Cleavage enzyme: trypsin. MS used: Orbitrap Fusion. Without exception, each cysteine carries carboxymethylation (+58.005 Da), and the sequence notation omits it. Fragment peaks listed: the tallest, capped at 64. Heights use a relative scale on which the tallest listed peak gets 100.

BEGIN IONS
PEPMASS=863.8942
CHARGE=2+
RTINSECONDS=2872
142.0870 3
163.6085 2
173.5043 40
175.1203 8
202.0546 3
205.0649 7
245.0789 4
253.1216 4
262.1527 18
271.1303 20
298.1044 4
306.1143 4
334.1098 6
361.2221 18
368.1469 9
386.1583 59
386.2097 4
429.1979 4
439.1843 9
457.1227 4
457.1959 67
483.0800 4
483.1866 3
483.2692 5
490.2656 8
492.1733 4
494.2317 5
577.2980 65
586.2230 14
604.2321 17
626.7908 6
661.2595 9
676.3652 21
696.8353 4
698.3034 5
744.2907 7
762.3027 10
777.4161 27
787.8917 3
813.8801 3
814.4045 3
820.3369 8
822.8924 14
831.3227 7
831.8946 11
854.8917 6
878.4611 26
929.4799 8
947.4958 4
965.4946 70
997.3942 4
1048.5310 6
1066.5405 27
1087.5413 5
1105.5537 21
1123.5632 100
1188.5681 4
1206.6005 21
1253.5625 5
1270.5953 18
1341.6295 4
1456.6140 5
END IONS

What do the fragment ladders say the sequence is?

In neutral form, the 2+ precursor at m/z 863.8942 has a mass of 1725.774 Da.

y ladder, starting at 19.018 for water plus a proton, read from the C-terminus:
y1 175.1203: +156.1025 = R
y2 262.1527: +87.0324 = S
y3 361.2221: +99.0694 = V
y4 490.2656: +129.0435 = E
y5 577.2980: +87.0324 = S
y6 676.3652: +99.0672 = V
y7 777.4161: +101.0509 = T
y8 878.4611: +101.0450 = T
y9 965.4946: +87.0335 = S
y10 1066.5405: +101.0459 = T
y11 1123.5632: +57.0227 = G
y12 1270.5953: +147.0321 = M(+15.99)
y13 1341.6295: +71.0342 = A
Difference between MH+ and the last y ion: 385.15 = a gap, left open

b ladder as read from the N-terminus, with a proton (1.007) as the base:
b1 142.0870: +141.0797 = L/I with the terminal +27.99
b2 271.1303: +129.0433 = E
b3 386.1583: +115.0280 = D
b4 457.1959: +71.0376 = A
b5 604.2321: +147.0362 = M(+15.99)
b6 661.2595: +57.0274 = G
b7 762.3027: +101.0432 = T

It matches (+27.99)-LEDAM(+15.99)GTSTTVSEVSR, which is 1725.773 Da by calculation. The ladders do not distinguish L from I.

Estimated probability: 0.90
Matched peaks:
142.0870 b1
175.1203 y1
205.0649 int M(+15.99)G
245.0789 int ED
253.1216 b2-18
262.1527 y2
271.1303 b2
306.1143 int M(+15.99)GT
334.1098 int DAM(+15.99)
361.2221 y3
368.1469 b3-18
386.1583 b3
429.1979 a4
439.1843 b4-18
457.1959 b4
490.2656 y4
577.2980 y5
586.2230 b5-18
604.2321 b5
661.2595 b6
676.3652 y6
698.3034 b7-64
744.2907 b7-18
762.3027 b7
777.4161 y7
831.3227 b8-18
831.8946 precursor-64^2+
854.8917 precursor-18^2+
878.4611 y8
965.4946 y9
1048.5310 y10-18
1066.5405 y10
1105.5537 y11-18
1123.5632 y11
1206.6005 y12-64
1270.5953 y12
1341.6295 y13